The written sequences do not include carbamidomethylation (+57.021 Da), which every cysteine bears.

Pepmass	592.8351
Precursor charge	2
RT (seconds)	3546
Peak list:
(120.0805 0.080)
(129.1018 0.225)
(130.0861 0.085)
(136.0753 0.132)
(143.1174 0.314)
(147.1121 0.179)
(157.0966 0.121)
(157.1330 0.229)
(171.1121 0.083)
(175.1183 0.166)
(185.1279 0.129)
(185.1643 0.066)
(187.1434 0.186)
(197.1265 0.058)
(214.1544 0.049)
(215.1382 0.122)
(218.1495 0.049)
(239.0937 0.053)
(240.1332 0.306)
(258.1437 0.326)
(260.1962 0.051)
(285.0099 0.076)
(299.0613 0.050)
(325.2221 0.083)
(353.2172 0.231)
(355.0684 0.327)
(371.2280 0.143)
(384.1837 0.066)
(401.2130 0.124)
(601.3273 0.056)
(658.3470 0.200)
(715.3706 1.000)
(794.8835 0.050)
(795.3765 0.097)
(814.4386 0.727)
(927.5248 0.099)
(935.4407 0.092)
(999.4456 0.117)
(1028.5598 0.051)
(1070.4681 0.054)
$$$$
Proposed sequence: GVTIVGGSIPER - 99%
Precursor mass error: -0.4 ppm
Measured neutral mass: 1183.656 Da
Annotated peaks: 715.3706 -> y7 | 814.4386 -> y8 | 258.1437 -> b3 | 240.1332 -> b3-H2O | 353.2172 -> b4-H2O | 129.1018 -> a2 | 658.3470 -> y6 | 187.1434 -> internal TI-CO | 175.1183 -> y1 | 371.2280 -> b4 | 401.2130 -> y3 | 215.1382 -> internal TI | 157.0966 -> b2 | 927.5248 -> y9 | 384.1837 -> y3-NH3 | 197.1265 -> internal TI-H2O | 601.3273 -> y5

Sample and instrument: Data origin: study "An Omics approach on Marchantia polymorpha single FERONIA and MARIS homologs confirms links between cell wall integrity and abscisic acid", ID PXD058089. Sample source (organism): Marchantia polymorpha. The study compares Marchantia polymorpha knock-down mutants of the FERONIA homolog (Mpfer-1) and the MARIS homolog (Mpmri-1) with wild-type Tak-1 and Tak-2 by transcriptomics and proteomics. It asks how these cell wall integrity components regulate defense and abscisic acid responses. Sample details: run type: fraction series; material: thallus with rhizoids; pooled conditions: Tak-1, Tak-2, Mpfer-1, Mpmri-1; extract: strong cation exchange fractionation; fraction: SCX fraction 5. Proteolytic enzyme: trypsin. The fragmentation method was HCD, and the measurements were made on Q Exactive Plus.